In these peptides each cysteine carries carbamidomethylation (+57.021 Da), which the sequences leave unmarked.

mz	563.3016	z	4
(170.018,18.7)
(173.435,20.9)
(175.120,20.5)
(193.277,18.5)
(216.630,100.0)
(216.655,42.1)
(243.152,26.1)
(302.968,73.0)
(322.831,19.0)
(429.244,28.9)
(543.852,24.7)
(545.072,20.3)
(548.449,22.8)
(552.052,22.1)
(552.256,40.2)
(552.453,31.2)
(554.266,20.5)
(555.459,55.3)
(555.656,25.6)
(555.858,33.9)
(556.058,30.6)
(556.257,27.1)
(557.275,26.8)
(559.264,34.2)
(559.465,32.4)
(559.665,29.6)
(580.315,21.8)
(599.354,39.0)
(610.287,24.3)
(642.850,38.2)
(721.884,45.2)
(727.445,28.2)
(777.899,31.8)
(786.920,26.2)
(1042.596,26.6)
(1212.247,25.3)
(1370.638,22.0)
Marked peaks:
- y5, 429.244
- y7, 599.354
- y8, 727.445
- y8 3+, 243.152
- y11, 1042.596
- y13 2+, 642.850
- y15 2+, 721.884
- b5, 580.315
- y16-NH3 2+, 777.899
Sequence: KHQVSVEGTNQTDVKAVGGPAK [90%]
PTMs: none
Molecular formula: C95H160N30O33
Calculated mass: 2249.1764 Da
Precursor mass error: +0.4 ppm
Matched intensity: 24%
Protein match: Mediator of DNA damage checkpoint protein 1 (MDC1, Q14676)
Position in protein: 540-561
Protein's organism: Homo sapiens
Observed mass: 2249.177 Da
Residues whose order the peaks leave open: K1-S5, V6-E7, G8-T9, N10-Q11, T12-V14, A16-V17, G18-K22

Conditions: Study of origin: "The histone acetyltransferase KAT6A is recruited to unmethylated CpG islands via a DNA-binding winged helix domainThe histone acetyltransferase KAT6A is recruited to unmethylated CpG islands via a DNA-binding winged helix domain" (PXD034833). Sample from Homo sapiens. Conditions of this sample: strain: HEK293; material: cells; extract: FLAG immunoprecipitation. enzyme=trypsin. Mass spectrometer: Q Exactive HF. Fragmentation method: HCD.